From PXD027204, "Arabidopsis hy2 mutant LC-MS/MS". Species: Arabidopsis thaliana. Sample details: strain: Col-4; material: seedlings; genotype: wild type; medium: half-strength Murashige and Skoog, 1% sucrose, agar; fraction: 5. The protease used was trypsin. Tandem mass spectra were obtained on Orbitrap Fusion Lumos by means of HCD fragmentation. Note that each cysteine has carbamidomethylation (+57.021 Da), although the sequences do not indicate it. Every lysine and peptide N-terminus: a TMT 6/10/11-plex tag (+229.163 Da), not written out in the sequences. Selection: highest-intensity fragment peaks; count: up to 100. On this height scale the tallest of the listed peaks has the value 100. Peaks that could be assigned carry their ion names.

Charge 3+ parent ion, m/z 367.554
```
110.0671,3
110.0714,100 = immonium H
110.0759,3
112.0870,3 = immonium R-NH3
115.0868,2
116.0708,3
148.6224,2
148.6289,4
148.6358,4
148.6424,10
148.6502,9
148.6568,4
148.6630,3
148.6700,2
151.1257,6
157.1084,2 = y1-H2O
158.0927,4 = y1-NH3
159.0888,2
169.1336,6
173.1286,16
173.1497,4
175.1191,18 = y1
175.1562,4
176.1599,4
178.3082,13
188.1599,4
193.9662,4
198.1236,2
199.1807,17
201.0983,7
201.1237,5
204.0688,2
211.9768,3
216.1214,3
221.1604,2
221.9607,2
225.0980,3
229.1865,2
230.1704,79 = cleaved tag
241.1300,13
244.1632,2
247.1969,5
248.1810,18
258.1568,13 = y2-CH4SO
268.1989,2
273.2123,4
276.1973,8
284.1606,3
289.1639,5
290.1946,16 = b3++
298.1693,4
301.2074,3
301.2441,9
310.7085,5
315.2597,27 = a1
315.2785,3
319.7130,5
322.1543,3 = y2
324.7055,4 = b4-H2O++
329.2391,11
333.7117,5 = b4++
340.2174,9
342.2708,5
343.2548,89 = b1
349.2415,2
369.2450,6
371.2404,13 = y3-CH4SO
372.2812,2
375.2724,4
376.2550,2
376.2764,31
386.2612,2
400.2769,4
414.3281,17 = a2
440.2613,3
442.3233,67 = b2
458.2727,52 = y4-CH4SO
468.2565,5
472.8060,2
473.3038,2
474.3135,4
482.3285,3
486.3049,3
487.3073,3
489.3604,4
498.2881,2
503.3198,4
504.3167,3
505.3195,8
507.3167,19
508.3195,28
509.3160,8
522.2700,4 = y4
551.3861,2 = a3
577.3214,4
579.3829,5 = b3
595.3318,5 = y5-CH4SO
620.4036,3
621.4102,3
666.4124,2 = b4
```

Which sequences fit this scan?
LVHSIM(ox)R [99%]